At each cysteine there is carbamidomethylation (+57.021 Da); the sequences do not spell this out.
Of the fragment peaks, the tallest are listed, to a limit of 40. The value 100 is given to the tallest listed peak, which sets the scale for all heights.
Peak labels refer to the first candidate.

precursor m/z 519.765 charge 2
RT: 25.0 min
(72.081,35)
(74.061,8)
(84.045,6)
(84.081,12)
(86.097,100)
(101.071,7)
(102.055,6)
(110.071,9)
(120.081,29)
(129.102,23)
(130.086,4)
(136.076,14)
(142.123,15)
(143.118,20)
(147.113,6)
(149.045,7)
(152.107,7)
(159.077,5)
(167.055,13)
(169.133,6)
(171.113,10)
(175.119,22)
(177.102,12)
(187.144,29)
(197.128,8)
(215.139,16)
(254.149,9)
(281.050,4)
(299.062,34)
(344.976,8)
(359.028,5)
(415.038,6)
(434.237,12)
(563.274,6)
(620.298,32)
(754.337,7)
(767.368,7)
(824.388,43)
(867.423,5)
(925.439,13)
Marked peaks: 74.06 (imm. T), 84.05 (imm. E-H2O), 86.10 (imm. L/I), 102.06 (imm. E), 120.08 (imm. F), 159.08 (internal TG), 175.12 (y1), 187.14 (a2), 197.13 (b2-H2O), 215.14 (b2), 254.15 (b3-H2O), 434.24 (y4), 563.27 (y5), 620.30 (y6), 767.37 (y7), 824.39 (y8), 925.44 (y9)
Interpretation: LTGFGETSAR - firm
Molecular formula: C44H71N13O16
Bond coverage: 7 of 9
Organism: Phaeodactylum tricornutum
Neutral mass: 1037.515 Da

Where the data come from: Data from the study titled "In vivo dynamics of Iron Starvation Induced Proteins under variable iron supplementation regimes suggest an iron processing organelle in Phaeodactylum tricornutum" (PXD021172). Material from Phaeodactylum tricornutum was analysed. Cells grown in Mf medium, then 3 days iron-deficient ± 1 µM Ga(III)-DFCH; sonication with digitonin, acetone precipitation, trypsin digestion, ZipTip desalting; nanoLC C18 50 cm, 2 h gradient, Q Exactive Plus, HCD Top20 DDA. Protease: trypsin. The measurements were made on Q Exactive Plus.